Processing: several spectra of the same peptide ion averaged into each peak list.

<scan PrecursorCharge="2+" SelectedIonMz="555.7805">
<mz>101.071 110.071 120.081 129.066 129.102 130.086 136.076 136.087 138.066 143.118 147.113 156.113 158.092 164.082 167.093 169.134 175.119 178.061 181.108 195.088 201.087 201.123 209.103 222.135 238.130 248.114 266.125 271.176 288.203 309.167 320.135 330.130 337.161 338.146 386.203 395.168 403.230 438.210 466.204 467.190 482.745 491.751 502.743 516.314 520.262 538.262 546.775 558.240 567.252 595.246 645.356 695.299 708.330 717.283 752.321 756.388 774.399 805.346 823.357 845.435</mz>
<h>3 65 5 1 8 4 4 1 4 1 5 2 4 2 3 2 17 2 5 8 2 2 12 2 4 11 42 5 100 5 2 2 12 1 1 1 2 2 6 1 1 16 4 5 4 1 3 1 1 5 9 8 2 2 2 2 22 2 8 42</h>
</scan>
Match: AGHAEELDLR (99%)
Modified residues: none; Chemical formula: C46H75N15O17; Monoisotopic mass: 1109.5465 Da; Backbone bonds with an ion: 9 of 9; Stretches of unproven order: none
Marked peaks: a2 at 101.071, immonium H at 110.071, b2 at 129.066, y1-NH3 at 158.092, int. GH-CO at 167.093, y1 at 175.119, int. HA-CO at 181.108, int. GH at 195.088, int. AE at 201.087, int. HA at 209.103, a3 at 238.130, b3-H2O at 248.114, b3 at 266.125, y2-NH3 at 271.176, y2 at 288.203, a4 at 309.167, int. HAE-H2O at 320.135, int. AEE at 330.130, b4 at 337.161, int. HAE at 338.146, y3-NH3 at 386.203, int. GHAE at 395.168, y3 at 403.230, a5 at 438.210, b5 at 466.204, int. HAEE at 467.190, y8-H2O²⁺ at 482.745, y8²⁺ at 491.751, y4 at 516.314, y9²⁺ at 520.262, precursor-H2O²⁺ at 546.775, a6 at 567.252, b6 at 595.246, y5 at 645.356, b7 at 708.330, y6-H2O at 756.388, y6 at 774.399, b8-H2O at 805.346, b8 at 823.357, y7 at 845.435

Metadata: This sample is of Escherichia coli origin. Fragmentation: HCD.